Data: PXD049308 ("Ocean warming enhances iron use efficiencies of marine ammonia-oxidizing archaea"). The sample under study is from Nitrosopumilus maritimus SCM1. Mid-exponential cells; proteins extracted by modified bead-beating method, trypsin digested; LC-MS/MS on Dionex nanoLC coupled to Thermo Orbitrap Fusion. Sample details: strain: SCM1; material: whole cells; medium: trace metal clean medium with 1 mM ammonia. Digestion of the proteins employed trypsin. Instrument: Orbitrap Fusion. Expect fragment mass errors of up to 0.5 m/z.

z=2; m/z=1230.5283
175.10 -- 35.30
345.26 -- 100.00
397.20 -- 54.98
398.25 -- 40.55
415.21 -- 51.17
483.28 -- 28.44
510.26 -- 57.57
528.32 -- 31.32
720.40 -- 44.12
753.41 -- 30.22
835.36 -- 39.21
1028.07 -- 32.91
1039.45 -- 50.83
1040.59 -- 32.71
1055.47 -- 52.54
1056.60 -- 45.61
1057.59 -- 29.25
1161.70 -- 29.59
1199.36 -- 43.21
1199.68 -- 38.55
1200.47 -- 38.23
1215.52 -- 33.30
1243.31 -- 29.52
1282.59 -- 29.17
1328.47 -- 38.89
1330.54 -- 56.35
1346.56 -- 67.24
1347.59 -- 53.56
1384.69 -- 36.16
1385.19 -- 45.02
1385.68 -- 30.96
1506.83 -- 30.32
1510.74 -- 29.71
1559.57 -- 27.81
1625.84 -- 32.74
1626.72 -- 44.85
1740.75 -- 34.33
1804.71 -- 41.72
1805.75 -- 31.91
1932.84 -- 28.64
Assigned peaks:
175.10 → y1 +R
345.26 → y3 +GL
720.40 → y6 +EMD
835.36 → y7 +D
1039.45 → y9 +GF
1199.36 → y10 +C[Carbamidomethyl]
1346.56 → y11 +M[Oxidation]
1559.57 → y13 +NV
1804.71 → y15 +NM
1932.84 → y16 +Q
415.21 → b6
528.32 → b7 +I
1625.84 → b16
1740.75 → b17 +D
397.20 → b6-H2O
510.26 → b7-H2O
753.41 → b9-NH3
1040.59 → y9 13C
1347.59 → y11 13C
1805.75 → y15 13C
Likeliest peptide: GAAGSAIQNMNVM[Oxidation]C[Carbamidomethyl]GFDEMDGLR, probability 0.90 or GAAGSAIQNM[Oxidation]NVMC[Carbamidomethyl]GFDEMDGLR, probability 0.05
Mods: oxidation on M13 and carbamidomethylation on C14 | Theoretical neutral mass: 2459.0338 Da | Intensity explained: 55% | Cleavages seen: 11 of 22 | Source protein: Putative [LysW]-L-2-aminoadipate/[LysW]-L-glutamate phosphate reductase (lysY, A9A1K6) | Neutral mass: 2459.042 Da